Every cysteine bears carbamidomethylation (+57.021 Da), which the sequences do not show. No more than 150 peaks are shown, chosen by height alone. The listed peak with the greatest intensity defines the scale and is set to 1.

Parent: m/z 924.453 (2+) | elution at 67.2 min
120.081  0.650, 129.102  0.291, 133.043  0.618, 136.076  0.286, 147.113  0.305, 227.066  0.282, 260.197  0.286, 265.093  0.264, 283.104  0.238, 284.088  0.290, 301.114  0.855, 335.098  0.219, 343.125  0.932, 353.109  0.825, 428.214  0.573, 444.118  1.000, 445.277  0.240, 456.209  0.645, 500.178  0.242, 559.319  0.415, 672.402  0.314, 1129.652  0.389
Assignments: y1 +K 147.11 | y2 +I 260.20 | y4 +NA 445.28 | y5 +N 559.32 | y6 +L 672.40 | y11 1129.65 | b3 +ENG 301.11 | y1-H2O 129.10 | b2-NH3 227.07 | b3-H2O 283.10 | b3-NH3 284.09 | b4-NH3 444.12 | internal-Q[Ammonia-loss]SSG 343.13 | imm. F 120.08 | imm. C(cam) 133.04
Shortlist: {"ENGCFQ[Ammonia-loss]SSGLLLNNAIK": 0.45, "EN[Ammonia-loss]GCFQSSGLLLNNAIK": 0.25}
The site of the modification is ambiguous.
Neutral mass: 1846.891 Da

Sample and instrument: Biological source: Equus caballus. Sample details: material: synovial fluid; extract: ProteoMiner depleted. Proteolytic enzyme: trypsin. Acquisition was done on Q Exactive.